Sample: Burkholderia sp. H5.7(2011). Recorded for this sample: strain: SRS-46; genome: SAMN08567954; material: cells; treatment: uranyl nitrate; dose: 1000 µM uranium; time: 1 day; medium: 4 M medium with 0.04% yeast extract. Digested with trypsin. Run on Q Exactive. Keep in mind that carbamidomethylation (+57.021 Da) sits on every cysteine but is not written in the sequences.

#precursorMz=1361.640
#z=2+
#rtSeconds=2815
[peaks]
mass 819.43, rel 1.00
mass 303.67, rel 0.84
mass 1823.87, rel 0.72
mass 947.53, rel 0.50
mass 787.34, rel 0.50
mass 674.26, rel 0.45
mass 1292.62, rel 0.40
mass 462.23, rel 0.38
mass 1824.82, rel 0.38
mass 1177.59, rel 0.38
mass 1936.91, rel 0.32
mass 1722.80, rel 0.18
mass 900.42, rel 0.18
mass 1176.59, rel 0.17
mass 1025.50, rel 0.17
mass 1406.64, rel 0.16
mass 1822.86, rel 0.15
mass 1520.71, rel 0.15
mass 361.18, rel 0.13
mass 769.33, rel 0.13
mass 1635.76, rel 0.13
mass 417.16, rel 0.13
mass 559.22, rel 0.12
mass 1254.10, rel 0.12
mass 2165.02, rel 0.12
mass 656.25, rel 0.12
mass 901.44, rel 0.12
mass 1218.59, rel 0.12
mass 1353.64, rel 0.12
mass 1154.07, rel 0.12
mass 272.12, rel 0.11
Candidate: TDAEAADLITSDIDDNDKPFLTGER
P(correct): 90%
Modified residues: none
Backbone bonds with an ion: 10 of 24
Order not fixed by the main ion series: T1-E4, A5-D7, T10-I13, N16-D17, P19-L21, G23-R25
Ion assignments: 272.12 internal AEA, 361.18 y(3), 417.16 b(4), 462.23 y(4), 656.25 b(7)-18, 674.26 b(7), 769.33 b(8)-18, 787.34 b(8), 819.43 y(7), 900.42 b(9), 947.53 y(8), 1176.59 y(10), 1406.64 y(12), 1822.86 y(16)